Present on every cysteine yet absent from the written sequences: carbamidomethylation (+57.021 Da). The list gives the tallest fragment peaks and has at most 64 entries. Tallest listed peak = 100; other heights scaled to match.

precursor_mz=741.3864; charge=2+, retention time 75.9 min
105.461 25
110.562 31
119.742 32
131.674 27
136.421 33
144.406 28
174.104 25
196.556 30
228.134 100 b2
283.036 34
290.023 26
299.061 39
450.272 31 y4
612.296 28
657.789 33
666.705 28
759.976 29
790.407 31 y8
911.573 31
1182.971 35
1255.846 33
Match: VQVYTTGPGEFGVK [60%]
Neutral mass: 1480.758 Da

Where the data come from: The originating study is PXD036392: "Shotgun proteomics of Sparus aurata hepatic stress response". Biological source: Sparus aurata. Sample details: material: liver; trial: hypoxia; time: 48 h. Protease used: trypsin. Instrument used: Q Exactive.